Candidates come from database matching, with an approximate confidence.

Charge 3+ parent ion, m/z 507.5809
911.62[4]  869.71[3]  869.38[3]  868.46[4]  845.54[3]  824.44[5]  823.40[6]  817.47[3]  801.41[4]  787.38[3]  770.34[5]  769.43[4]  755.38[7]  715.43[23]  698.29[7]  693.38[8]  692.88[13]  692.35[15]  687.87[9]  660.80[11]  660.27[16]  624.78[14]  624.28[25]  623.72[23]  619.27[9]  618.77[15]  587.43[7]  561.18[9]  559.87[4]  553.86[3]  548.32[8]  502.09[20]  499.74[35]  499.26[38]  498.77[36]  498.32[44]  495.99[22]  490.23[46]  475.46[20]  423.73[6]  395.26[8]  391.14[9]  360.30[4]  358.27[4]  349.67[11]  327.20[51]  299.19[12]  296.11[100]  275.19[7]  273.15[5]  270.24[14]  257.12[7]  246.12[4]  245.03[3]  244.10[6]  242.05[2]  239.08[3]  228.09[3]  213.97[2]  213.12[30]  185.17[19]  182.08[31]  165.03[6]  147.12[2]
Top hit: HFYIHFQSGEQK
Assignment confidence: good, 90%
Mods: none | Error: +0.0 ppm | Bonds covered: 8 of 11 | Protein: General transcription and DNA repair factor IIH subunit TFB1 (TFB1, P32776) | Residues: 563-574 | Protein's organism: Saccharomyces cerevisiae | Precursor neutral mass: 1519.721 Da | Residues the ladder does not order: Y3-I4, S8-E10
Peak labels:
911.62[4] [unassigned]  869.71[3] [unassigned]  869.38[3] [unassigned]  868.46[4] [unassigned]  845.54[3] [b6+]  824.44[5] [unassigned]  823.40[6] [y7+]  817.47[3] [unassigned]  801.41[4] [unassigned]  787.38[3] [unassigned]  770.34[5] [unassigned]  769.43[4] [unassigned]  755.38[7] [unassigned]  715.43[23] [unassigned]  698.29[7] [b5+]  693.38[8] [unassigned]  692.88[13] [unassigned]  692.35[15] [y11++]  687.87[9] [b11++]  660.80[11] [unassigned]  660.27[16] [unassigned]  624.78[14] [unassigned]  624.28[25] [b10++]  623.72[23] [unassigned]  619.27[9] [unassigned]  618.77[15] [y10++]  587.43[7] [unassigned]  561.18[9] [b4+]  559.87[4] [unassigned]  553.86[3] [unassigned]  548.32[8] [y5+]  502.09[20] [unassigned]  499.74[35] [unassigned]  499.26[38] [unassigned]  498.77[36] [unassigned]  498.32[44] [unassigned]  495.99[22] [unassigned]  490.23[46] [unassigned]  475.46[20] [unassigned]  423.73[6] [unassigned]  395.26[8] [unassigned]  391.14[9] [unassigned]  360.30[4] [unassigned]  358.27[4] [unassigned]  349.67[11] [b5++]  327.20[51] [unassigned]  299.19[12] [unassigned]  296.11[100] [unassigned]  275.19[7] [y2+]  273.15[5] [unassigned]  270.24[14] [unassigned]  257.12[7] [unassigned]  246.12[4] [unassigned]  245.03[3] [unassigned]  244.10[6] [unassigned]  242.05[2] [unassigned]  239.08[3] [unassigned]  228.09[3] [unassigned]  213.97[2] [unassigned]  213.12[30] [unassigned]  185.17[19] [unassigned]  182.08[31] [unassigned]  165.03[6] [unassigned]  147.12[2] [y1+]

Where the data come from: Sample organism: Saccharomyces cerevisiae. Sample details: material: Rad3-protein A immunoprecipitate (TFIIH) from whole-cell extract; medium: CSM minus leucine; extract: IgG pull-down, TEV elution, trypsin digest. Proteolysis: trypsin. Measured on Orbitrap Eclipse. Fragment masses are of low resolution, good to about 0.5 m/z.